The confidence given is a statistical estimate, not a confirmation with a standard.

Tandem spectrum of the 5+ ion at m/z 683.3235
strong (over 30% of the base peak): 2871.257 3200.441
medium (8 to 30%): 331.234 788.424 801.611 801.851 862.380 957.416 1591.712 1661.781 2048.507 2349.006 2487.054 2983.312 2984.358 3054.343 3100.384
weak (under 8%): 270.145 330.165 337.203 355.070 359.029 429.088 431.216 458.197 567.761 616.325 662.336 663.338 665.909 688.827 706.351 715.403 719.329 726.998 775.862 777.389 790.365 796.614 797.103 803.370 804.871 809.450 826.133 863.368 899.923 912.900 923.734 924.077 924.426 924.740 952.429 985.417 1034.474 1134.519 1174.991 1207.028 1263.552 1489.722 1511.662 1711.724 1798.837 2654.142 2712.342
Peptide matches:
  LVTDLTKVH[Carbamidomethyl]TEC[Carbamidomethyl]C[Carbamidomethyl]HGDLLEC[Carbamidomethyl]ADDRADLAK, long shot, 30%
  [Carbamidomethyl]-LVTDLTKVHTEC[Carbamidomethyl]C[Carbamidomethyl]HGDLLEC[Carbamidomethyl]ADDRADLAK, long shot, 20%
  LVTDLTK[Carbamidomethyl]VHTEC[Carbamidomethyl]C[Carbamidomethyl]HGDLLEC[Carbamidomethyl]ADDRADLAK, long shot, 15%
  LVTD[Carbamidomethyl]LTKVHTEC[Carbamidomethyl]C[Carbamidomethyl]HGDLLEC[Carbamidomethyl]ADDRADLAK, long shot, 5%
Too few site-determining ions to place the modification firmly.
Observed mass: 3411.581 Da
Peak annotations (best match): 331.234 -> y3; 337.203 -> y6(2+); 788.424 -> y7; 1134.519 -> y10; 567.761 -> y10(2+); 1263.552 -> y11; 688.827 -> y12(2+); 1489.722 -> y13; 1661.781 -> y15; 1798.837 -> y16; 899.923 -> y16(2+); 2349.006 -> y20; 1174.991 -> y20(2+); 924.077 -> y23(3+); 2871.257 -> y24; 2984.358 -> y25; 3200.441 -> y27; 1591.712 -> y27-H2O(2+); 330.165 -> int(TDL); 431.216 -> int(TDLT); 458.197 -> int(ADDR)

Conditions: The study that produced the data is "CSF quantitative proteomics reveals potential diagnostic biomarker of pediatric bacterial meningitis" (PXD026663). The sample analysed here came from Homo sapiens. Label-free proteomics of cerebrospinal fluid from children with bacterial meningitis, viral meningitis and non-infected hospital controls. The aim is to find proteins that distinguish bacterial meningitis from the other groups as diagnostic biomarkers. Recorded for this sample: material: cerebrospinal fluid. Peptides were produced with trypsin as the protease. What were the spectra measured on? Q Exactive. Note that fragments of known charge are reported as if singly charged.